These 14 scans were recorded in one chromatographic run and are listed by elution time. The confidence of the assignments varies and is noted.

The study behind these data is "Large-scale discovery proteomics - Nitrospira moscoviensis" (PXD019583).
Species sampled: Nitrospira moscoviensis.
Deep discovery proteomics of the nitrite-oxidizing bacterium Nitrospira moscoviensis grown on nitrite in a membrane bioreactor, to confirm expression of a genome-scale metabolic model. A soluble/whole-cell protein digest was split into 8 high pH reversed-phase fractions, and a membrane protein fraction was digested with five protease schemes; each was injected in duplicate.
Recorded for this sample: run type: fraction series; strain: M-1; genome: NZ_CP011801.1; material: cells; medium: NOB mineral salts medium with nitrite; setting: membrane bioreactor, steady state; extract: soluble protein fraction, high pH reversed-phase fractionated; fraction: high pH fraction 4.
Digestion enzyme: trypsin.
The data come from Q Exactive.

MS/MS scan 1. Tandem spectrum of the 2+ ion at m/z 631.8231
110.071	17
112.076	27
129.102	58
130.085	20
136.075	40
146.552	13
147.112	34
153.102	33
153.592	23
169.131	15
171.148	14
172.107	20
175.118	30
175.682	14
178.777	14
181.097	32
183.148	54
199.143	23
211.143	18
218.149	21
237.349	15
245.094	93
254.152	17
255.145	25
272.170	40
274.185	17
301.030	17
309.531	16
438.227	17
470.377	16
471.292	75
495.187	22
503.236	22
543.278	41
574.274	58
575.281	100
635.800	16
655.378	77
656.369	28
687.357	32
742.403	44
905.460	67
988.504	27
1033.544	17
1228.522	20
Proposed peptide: IPM(+15.99)YSPSPK(+27.99)AK - good, 85% or other - speculative, 15%
Theoretical neutral mass: 1261.6377 Da | Share of listed intensity explained: 50% | Bond coverage: 8 of 10 | Order taken from the database: P6-S7, P8-K9
Matched peaks:
y_1-H2O 129.102
y_1-NH3 130.085
immonium Y 136.075
y_1 147.112
a_2 183.148
b_2 211.143
y_2 218.149
y_4 471.292
int PM(+15.99)YS 495.187
b_4-H2O 503.236
y_10-CH4SO(2+) 543.278
y_10(2+) 575.281
y_6 655.378
y_7 742.403
y_8 905.460
y_9-CH4SO 988.504

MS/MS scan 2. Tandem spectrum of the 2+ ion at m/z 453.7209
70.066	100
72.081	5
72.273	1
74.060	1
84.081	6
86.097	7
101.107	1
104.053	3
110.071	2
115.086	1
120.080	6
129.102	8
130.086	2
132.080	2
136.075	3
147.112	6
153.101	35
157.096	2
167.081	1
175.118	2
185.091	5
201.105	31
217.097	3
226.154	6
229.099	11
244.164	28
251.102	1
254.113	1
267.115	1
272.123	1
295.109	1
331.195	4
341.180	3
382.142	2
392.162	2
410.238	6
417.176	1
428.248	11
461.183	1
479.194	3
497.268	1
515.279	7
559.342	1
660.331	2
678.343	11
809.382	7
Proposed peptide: PMYSPSPK - firm, 99%
Theoretical neutral mass: 905.4317 Da | Share of listed intensity explained: 80% | Bond coverage: 7 of 7 | Peptide ends: one end was not made by the enzyme | Order taken from the database: none
Matched peaks:
immonium P 70.066
immonium K-NH3 84.081
immonium K 101.107
immonium M 104.053
y_1-H2O 129.102
y_1-NH3 130.086
immonium Y 136.075
y_1 147.112
int SP-CO 157.096
int SP-H2O 167.081
int SP 185.091
a_2 201.105
y_2-H2O 226.154
b_2 229.099
y_2 244.164
int YS 251.102
int SPS-H2O 254.113
int MY-CO 267.115
int SPS 272.123
int MY 295.109
y_3 331.195
int MYS 382.142
b_3 392.162
y_4-H2O 410.238
y_4 428.248
b_4-H2O 461.183
b_4 479.194
y_5-H2O 497.268
y_5 515.279
y_6-H2O 660.331
y_6 678.343
y_7 809.382

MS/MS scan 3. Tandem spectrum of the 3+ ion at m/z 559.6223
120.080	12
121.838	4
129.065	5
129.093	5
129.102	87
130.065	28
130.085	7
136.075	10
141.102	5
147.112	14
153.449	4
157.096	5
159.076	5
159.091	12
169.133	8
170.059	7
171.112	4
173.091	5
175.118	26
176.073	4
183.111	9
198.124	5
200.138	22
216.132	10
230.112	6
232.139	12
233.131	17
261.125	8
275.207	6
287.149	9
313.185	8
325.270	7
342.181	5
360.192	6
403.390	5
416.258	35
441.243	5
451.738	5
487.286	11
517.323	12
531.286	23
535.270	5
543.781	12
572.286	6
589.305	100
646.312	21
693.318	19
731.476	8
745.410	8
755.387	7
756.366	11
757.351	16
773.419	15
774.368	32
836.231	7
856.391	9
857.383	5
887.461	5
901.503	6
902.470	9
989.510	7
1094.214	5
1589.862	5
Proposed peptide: FRGLDPSKQDDAIGR picked at isotope +2 - firm, 99%
Theoretical neutral mass: 1673.8485 Da | Share of listed intensity explained: 48% | Bond coverage: 9 of 14 | Order taken from the database: F1-D5, A12-I13
Matched peaks:
immonium F 120.080
int GL 171.112
y_1 175.118
int SK-H2O 198.124
int SK 216.132
y_2 232.139
b_2-NH3 287.149
int PSK 313.185
y_4 416.258
int PSKQ 441.243
y_8(2+) 451.738
y_5 531.286
y_10-NH3(2+) 535.270
y_10(2+) 543.781
b_5-NH3 572.286
b_5 589.305
y_6 646.312
b_7-H2O 755.387
b_7-NH3 756.366
y_7-NH3 757.351
y_7 774.368
b_8 901.503
y_8 902.470
y_9 989.510

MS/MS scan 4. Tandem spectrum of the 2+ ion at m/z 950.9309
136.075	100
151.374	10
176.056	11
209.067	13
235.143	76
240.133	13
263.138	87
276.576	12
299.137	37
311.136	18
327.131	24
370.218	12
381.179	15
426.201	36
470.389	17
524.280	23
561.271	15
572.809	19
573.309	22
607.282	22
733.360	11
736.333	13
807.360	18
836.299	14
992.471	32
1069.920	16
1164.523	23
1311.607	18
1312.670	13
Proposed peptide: YVYYFGDGKAEGASNMK picked at isotope +1 - firm, 99%
Theoretical neutral mass: 1898.8509 Da | Share of listed intensity explained: 68% | Bond coverage: 8 of 16 | Order taken from the database: Y1-V2, G6-D7, G8-K9, G12-K17
Matched peaks:
immonium Y 136.075
a_2 235.143
b_2 263.138
int YY-CO 299.137
int YF 311.136
int YY 327.131
b_3 426.201
y_6 607.282
b_5 736.333
y_8 807.360
y_10 992.471
b_10 1164.523
y_13 1311.607

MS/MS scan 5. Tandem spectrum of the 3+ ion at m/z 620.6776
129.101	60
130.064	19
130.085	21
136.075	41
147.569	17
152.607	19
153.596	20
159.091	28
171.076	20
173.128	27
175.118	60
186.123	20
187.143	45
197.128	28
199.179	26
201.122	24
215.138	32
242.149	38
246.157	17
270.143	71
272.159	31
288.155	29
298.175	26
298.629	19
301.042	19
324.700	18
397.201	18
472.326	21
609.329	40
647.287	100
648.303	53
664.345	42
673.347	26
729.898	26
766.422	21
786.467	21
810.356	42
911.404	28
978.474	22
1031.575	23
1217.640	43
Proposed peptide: STVLLQGESGTGKELIAR picked at isotope +1 - good, 90%
Theoretical neutral mass: 1858.0160 Da | Share of listed intensity explained: 32% | Bond coverage: 8 of 17 | Order taken from the database: S1-V3, G7-E8, S9-E14
Matched peaks:
b_2-H2O 171.076
y_1 175.118
y_2 246.157
b_3-H2O 270.143
b_3 288.155
y_4 472.326
y_12(2+) 609.329
y_13-H2O(2+) 664.345
y_13(2+) 673.347
y_14(2+) 729.898
y_10 1031.575
y_12 1217.640

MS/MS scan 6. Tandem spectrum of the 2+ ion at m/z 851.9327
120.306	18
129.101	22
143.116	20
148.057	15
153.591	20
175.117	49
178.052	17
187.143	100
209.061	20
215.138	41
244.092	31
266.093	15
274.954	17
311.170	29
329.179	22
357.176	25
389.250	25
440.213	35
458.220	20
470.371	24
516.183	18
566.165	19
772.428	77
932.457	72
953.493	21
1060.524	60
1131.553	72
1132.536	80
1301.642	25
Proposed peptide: TIADGIAQC(+57.02)PNTALTR picked at isotope +1 - firm, 99%
Theoretical neutral mass: 1700.8516 Da | Share of listed intensity explained: 63% | Bond coverage: 9 of 15 | Order taken from the database: T1-I2, A3-D4, P10-A13, L14-T15
Matched peaks:
y_1 175.117
a_2 187.143
b_2 215.138
int ADG 244.092
int IADG 357.176
y_3 389.250
b_5-H2O 440.213
b_5 458.220
y_7 772.428
y_8 932.457
y_9 1060.524
y_10 1131.553
y_12 1301.642

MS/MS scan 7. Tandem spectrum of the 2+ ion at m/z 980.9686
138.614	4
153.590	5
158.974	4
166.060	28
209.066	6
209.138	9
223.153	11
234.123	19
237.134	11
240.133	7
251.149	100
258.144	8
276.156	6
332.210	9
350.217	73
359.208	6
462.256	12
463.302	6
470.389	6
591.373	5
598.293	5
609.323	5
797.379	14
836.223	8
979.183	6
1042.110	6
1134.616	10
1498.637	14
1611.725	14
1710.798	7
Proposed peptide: IHVIGASNEQN(+0.98)GMFSVEK - good, 85% or other - speculative, 15%
Theoretical neutral mass: 1959.9360 Da | Share of listed intensity explained: 70% | Bond coverage: 7 of 17 | Order taken from the database: I1-H2, G5-N11, G12-M13, S15-V16, E17-K18
Matched peaks:
int HV-CO 209.138
a_2 223.153
int HV 237.134
b_2 251.149
y_2-H2O 258.144
y_2 276.156
b_3-H2O 332.210
b_3 350.217
y_4 462.256
b_4 463.302
y_5 609.323
y_7 797.379
y_14 1498.637
y_15 1611.725
y_16 1710.798

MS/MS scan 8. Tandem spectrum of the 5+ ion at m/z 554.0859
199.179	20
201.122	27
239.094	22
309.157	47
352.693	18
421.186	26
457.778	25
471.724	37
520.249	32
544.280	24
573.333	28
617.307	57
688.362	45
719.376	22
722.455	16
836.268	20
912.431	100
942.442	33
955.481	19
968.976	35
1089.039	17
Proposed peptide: IREHYQDPEAEREIGIVLPVGC(+57.02)GK picked at isotope +1 - good, 90%
Theoretical neutral mass: 2764.3966 Da | Share of listed intensity explained: 55% | Bond coverage: 6 of 23 | Order taken from the database: I1-D7, P8-G15, V17-L18, G21-K24
Matched peaks:
y_6(2+) 309.157
y_4 421.186
b_7(2+) 471.724
y_5 520.249
y_6 617.307
b_15(2+) 912.431
b_7 942.442
b_16(2+) 968.976

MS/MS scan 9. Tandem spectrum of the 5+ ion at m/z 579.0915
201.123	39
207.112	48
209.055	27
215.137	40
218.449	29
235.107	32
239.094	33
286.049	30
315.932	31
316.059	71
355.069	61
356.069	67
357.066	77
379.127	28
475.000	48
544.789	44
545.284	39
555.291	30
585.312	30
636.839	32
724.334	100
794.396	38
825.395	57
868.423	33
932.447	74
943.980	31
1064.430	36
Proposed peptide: LATIQTDSPVEFDAEALHVKPAHEDR picked at isotope +2 - tentative, 60% or other - tentative, 40%
Matched peaks:
y_9(2+) 544.789
y_11(2+) 636.839
y_6 724.334
y_14(2+) 794.396
y_16(2+) 932.447

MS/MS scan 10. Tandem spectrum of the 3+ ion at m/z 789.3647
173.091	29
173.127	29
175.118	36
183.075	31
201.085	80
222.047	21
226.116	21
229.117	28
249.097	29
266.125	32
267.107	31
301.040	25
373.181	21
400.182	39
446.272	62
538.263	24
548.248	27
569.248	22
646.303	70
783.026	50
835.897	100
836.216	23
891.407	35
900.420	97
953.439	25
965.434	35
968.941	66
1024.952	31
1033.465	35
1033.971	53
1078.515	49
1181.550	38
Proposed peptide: EAVEHEWFRPEGYSSDLTGR picked at isotope +1 - good, 90%
Theoretical neutral mass: 2364.0771 Da | Share of listed intensity explained: 66% | Bond coverage: 8 of 19 | Order taken from the database: E1-A2, W7-R9, P10-D16, L17-G19
Matched peaks:
a_2 173.091
y_1 175.118
b_2-H2O 183.075
b_2 201.085
int VE 229.117
int EH-H2O 249.097
int EH 267.107
y_4 446.272
b_5-H2O 548.248
prec-H2O(3+) 783.026
y_14(2+) 835.897
y_15-H2O(2+) 891.407
y_15(2+) 900.420
y_16(2+) 968.941
y_17-NH3(2+) 1024.952
y_17(2+) 1033.465
y_17(2+) 13C 1033.971
y_11 1181.550

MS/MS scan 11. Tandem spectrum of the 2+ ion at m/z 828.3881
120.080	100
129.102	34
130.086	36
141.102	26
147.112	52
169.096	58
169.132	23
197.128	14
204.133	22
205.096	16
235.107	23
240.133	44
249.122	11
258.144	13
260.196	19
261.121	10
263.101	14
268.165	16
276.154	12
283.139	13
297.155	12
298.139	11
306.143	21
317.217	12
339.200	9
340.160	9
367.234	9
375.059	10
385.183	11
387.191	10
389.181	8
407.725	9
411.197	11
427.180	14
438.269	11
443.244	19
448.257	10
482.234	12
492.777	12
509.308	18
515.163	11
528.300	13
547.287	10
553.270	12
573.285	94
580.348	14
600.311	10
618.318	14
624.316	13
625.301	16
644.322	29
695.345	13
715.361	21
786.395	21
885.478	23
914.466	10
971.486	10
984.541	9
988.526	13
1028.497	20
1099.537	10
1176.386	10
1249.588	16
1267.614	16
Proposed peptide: TGFTPGQENEFM(+57.02)IK - speculative, 35% or other - fair, 65%
Matched peaks:
immonium F 120.080
y_1-H2O 129.102
y_1-NH3 130.086
y_1 147.112
y_2 260.196
int PGQ 283.139
b_3 306.143
b_4-H2O 389.181
y_3 448.257
y_10(2+) 625.301
y_10 1249.588

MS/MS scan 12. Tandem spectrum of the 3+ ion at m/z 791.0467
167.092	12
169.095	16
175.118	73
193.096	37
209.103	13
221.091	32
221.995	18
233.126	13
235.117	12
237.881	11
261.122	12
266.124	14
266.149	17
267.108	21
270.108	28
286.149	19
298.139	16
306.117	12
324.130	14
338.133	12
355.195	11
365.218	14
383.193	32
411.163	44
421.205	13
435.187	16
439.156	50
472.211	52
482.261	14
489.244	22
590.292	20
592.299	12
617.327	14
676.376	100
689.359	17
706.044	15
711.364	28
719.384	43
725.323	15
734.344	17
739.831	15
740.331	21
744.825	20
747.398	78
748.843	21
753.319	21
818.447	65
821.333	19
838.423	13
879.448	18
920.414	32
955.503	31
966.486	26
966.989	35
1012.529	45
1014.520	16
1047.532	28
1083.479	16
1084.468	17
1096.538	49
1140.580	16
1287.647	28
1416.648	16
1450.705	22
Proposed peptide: DGEHPGDLVYFQGHAAPGIYAR picked at isotope +1 - good, 90%
Theoretical neutral mass: 2369.1189 Da | Share of listed intensity explained: 49% | Bond coverage: 11 of 21 | Order taken from the database: D1-H4, P5-L8, P17-A21
Matched peaks:
y_1 175.118
int GHA 266.124
int PGD 270.108
int GEH-H2O 306.117
int GEH 324.130
int PGDL 383.193
a_4 411.163
b_4 439.156
int PGDLV 482.261
y_6 676.376
y_7 747.398
y_8 818.447
b_8 821.333
b_9 920.414
y_9 955.503
y_18(2+) 966.486
y_18(2+) 13C 966.989
y_10 1012.529
b_10 1083.479
y_11 1140.580
y_12 1287.647
y_13 1450.705

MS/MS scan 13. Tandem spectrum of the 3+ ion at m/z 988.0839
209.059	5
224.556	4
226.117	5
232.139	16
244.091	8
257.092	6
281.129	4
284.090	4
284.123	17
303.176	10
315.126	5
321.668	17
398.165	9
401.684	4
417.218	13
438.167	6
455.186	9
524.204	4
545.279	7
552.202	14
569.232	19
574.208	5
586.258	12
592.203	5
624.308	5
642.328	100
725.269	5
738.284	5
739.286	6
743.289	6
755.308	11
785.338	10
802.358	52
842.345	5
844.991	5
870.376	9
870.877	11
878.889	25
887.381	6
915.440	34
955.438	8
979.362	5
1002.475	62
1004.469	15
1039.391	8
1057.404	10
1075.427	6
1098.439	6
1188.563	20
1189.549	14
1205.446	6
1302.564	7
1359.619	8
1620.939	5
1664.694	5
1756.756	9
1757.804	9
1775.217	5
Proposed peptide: NADGSESVDQAMPGENGNWSLC(+57.02)PQNAGR picked at isotope +1 - good, 85% or other - speculative, 15%
Theoretical neutral mass: 2960.2413 Da | Share of listed intensity explained: 71% | Bond coverage: 13 of 27 | Order taken from the database: N1-G4, S5-E6, S7-M12, P13-N16, G17-N18, G27-R28
Matched peaks:
int PQ 226.117
y_2 232.139
int DQ 244.091
b_3-NH3 284.090
int PGE 284.123
y_3 303.176
int DQA 315.126
y_6(2+) 321.668
int PGEN 398.165
y_7(2+) 401.684
y_4 417.218
int PGENG 455.186
y_5 545.279
int PGENGN 569.232
b_6 574.208
y_6 642.328
b_8-NH3 743.289
y_7-NH3 785.338
y_7 802.358
y_16-NH3(2+) 870.376
y_16-NH3(2+) 13C 870.877
y_16(2+) 878.889
y_8 915.440
y_9 1002.475
b_11-NH3 1057.404
y_10 1188.563
y_24(2+) 1302.564
y_12 1359.619

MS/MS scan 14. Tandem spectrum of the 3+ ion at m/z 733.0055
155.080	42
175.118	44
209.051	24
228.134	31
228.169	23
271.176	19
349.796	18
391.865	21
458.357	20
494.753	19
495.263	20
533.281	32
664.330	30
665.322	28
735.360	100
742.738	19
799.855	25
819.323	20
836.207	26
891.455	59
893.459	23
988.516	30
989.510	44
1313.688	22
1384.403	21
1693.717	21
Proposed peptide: AGVIYSNSDGDEPGVAMNMLR picked at isotope +1 - good, 90%
Theoretical neutral mass: 2194.9987 Da | Share of listed intensity explained: 52% | Bond coverage: 7 of 20 | Order taken from the database: A1-V3, I4-E12, G14-V15, N18-L20
Matched peaks:
int PG 155.080
y_1 175.118
b_3 228.134
y_2-NH3 271.176
y_9(2+) 494.753
y_4 533.281
y_5 664.330
y_6 735.360
y_8 891.455
y_9 988.516